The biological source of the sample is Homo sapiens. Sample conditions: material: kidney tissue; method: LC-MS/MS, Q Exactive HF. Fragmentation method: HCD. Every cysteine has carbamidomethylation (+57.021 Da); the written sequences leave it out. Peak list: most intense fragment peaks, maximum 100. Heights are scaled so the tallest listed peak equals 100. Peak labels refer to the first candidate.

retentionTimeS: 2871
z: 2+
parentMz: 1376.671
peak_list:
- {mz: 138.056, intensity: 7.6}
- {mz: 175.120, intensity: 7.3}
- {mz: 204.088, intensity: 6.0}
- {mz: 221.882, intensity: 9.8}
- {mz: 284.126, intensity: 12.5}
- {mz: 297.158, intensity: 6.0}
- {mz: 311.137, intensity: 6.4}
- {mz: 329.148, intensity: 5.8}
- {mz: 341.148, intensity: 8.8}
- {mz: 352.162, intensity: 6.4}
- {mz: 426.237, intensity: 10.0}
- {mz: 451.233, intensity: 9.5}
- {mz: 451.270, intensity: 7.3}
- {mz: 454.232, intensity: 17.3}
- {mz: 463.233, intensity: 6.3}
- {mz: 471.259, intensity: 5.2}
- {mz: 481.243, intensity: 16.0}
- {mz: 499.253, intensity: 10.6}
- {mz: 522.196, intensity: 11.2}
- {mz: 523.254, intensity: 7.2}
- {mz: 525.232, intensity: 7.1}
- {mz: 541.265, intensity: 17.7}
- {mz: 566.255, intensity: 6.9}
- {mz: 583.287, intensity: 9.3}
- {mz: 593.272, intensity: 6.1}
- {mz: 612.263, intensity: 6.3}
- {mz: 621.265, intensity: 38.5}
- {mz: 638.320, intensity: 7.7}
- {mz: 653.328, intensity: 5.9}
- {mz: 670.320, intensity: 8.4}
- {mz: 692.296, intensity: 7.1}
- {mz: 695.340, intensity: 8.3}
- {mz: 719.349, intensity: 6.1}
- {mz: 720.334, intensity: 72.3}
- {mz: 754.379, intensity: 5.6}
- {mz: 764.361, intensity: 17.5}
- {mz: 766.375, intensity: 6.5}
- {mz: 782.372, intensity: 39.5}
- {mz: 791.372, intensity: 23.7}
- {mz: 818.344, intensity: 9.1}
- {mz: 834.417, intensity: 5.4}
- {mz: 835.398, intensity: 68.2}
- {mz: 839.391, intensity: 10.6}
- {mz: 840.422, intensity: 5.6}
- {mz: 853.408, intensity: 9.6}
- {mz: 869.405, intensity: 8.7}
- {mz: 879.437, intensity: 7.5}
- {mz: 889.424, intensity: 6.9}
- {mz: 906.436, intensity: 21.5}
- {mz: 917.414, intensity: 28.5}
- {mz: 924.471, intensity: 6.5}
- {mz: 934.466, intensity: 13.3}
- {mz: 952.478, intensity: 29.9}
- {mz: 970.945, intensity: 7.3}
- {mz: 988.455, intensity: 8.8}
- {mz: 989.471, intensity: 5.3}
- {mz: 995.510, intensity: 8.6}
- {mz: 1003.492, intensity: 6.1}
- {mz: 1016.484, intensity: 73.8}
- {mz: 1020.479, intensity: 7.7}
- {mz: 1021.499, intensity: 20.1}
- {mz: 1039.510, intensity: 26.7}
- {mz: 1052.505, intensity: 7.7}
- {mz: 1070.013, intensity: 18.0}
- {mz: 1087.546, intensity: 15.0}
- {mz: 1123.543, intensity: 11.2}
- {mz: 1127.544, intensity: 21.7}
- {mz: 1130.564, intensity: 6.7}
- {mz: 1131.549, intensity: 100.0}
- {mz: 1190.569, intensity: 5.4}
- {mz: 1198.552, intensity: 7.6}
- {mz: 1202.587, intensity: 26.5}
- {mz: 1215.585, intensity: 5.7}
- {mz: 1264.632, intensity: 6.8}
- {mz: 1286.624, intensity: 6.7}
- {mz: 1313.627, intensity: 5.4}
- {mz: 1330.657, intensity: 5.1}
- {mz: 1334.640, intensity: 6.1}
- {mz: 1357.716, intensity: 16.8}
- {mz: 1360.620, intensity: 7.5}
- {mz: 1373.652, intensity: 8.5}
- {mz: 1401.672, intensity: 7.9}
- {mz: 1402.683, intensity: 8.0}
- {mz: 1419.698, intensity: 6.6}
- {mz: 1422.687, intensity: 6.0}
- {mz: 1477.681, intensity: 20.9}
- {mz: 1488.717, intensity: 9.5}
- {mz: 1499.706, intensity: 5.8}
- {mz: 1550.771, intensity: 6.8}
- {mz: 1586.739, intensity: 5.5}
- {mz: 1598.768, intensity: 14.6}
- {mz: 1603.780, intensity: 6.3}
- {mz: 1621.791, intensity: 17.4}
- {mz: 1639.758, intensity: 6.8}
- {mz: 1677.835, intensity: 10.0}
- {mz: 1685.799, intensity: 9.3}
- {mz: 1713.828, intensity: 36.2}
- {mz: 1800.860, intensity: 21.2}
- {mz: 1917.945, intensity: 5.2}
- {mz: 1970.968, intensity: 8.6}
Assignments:
- int. PGE, 284.126
- b4-H2O, 297.158
- int. SGPS, 329.148
- int. PGEG, 341.148
- int. N[Deamidated]HV, 352.162
- int. ISPQ, 426.237
- int. N[Deamidated]HVV, 451.233
- y4, 451.270
- int. PGEGI, 454.232
- a6, 471.259
- b6-H2O, 481.243
- b6, 499.253
- int. PGDN[Deamidated]H, 522.196
- int. PSPGEG, 525.232
- int. PGEGIS, 541.265
- int. PQSAQA, 583.287
- int. PGDN[Deamidated]HV, 621.265
- b8, 653.328
- y7-H2O, 720.334
- a9, 754.379
- b9-H2O, 764.361
- b9, 782.372
- y8, 835.398
- b10, 839.391
- y9, 906.436
- b11-H2O, 934.466
- b11, 952.478
- y10-H2O, 1016.484
- b12-H2O, 1021.499
- b12, 1039.510
- y22-H2O²⁺, 1070.013
- y23²⁺, 1127.544
- y11, 1131.549
- y12, 1202.587
- b14, 1264.632
- y13-NH3, 1313.627
- y13, 1330.657
- b15-NH3, 1334.640
- y14, 1401.672
- y14 iso1, 1402.683
- b16, 1422.687
- y15, 1488.717
- y16-H2O, 1598.768
- b18-H2O, 1603.780
- b18, 1621.791
- y17, 1713.828
- y18, 1800.860
- b21, 1917.945
- y20, 1970.968
Candidate: VASGPSPGEGISPQSAQAPQAPGDN[Deamidated]HVVP - near certain, 99%
Mods: deamidation on N25
Explained intensity: 68%
Measured neutral mass: 2751.327 Da
Residues the ladder does not order: V1-S6, P7-G8, P13-Q14, P19-Q20, P22-N25, H26-P29